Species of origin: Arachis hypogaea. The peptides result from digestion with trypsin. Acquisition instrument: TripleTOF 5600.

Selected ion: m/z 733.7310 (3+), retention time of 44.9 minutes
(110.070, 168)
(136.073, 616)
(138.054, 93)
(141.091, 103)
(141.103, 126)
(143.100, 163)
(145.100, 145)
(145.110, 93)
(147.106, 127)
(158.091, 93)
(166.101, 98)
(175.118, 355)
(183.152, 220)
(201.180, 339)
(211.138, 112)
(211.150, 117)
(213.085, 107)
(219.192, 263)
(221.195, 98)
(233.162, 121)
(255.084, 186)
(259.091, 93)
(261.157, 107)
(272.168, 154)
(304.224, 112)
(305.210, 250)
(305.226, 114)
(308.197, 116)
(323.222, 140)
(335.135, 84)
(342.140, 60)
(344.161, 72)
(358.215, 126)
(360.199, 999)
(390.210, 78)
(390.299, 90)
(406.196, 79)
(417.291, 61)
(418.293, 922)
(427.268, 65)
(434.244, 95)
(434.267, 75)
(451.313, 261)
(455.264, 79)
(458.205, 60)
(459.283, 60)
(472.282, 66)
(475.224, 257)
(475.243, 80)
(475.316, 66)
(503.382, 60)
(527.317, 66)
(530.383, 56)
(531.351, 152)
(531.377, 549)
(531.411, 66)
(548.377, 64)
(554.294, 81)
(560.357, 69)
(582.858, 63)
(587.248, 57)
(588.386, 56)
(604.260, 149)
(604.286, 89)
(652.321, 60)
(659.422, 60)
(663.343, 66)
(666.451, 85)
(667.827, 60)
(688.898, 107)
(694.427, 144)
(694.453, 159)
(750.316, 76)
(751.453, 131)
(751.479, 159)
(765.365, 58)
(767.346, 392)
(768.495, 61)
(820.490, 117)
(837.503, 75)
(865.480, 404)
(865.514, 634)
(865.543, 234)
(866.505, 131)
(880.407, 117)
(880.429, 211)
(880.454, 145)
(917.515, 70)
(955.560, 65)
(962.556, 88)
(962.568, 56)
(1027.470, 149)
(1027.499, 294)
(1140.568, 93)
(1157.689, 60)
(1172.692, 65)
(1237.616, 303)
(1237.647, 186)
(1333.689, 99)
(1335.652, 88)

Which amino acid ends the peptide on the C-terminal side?
R, arginine.

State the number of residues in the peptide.
Length: 16 residues.

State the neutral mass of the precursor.
(m/z − 1.00728) × 3 = 2198.171 Da.

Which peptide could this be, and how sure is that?
[iTRAQ8plex]-ILYGNPPIFIYEN[Deamidated]GQR (prob. 95%)

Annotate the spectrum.
y1 (175.12), y3 (360.20), y4 (475.22), y5 (604.26), y6 (767.35), y7 (880.41), y8 (1027.50), y9 (1140.57), y10 (1237.62), b1 (418.29), b2 (531.38), b3 (694.45), b4 (751.45), b5 (865.51), b6 (962.56), b8 (1172.69), y1-NH3 (158.09), y4-NH3 (458.21), y5-NH3 (587.25), y6-NH3 (750.32), a1 (390.30), a2 (503.38), a3 (666.45), int(IF-CO) (233.16), int(IF) (261.16), int(PPI) (308.20), int(YGN) (335.14), int(IYE) (406.20), int(PPIF) (455.26), immonium Y (136.07), intact tag (305.21)

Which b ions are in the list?
b1, b2, b3, b4, b5, b6 and b8.

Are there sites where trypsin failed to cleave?
Missed sites: 0.

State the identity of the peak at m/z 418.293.
At m/z 418.293: b1, corresponding to the first residue (I), charge 1+.